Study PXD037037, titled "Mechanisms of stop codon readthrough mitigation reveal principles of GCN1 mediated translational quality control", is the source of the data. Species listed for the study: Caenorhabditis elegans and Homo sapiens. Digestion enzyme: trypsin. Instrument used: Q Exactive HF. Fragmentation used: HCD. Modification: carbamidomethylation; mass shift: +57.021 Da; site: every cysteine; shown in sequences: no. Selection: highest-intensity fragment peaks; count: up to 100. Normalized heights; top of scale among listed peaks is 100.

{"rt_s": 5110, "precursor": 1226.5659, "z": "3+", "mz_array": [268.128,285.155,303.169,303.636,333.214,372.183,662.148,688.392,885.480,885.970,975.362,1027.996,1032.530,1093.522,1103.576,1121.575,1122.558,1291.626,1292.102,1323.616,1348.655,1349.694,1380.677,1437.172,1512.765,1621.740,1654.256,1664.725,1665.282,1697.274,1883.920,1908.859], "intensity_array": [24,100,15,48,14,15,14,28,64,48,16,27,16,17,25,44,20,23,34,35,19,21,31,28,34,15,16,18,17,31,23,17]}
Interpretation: NAVSGSECLLSM[Oxidation]VEEGNPHHYFVATQDQNLSVK at M+1
Confidence in the match: tentative, 40%
Lower-ranked matches: NAVSGSECLLSM[Oxidation]VEEGN[Deamidated]PHHYFVATQDQNLSVK - doubtful, 5%
A deamidated peptide is hard to tell from a heavier isotope of the unmodified one.
Observed mass: 3676.676 Da (M+1 peak)
What each peak is, taking the likeliest candidate: 285.155 is b3, 1323.616 is y23++, 1512.765 is y13, 688.392 is y6, 1027.996 is y18++, 1103.576 is y10, 268.128 is b3-NH3, 1883.920 is y16, 1349.694 is y12, 1032.530 is y9, 372.183 is b4, 333.214 is y3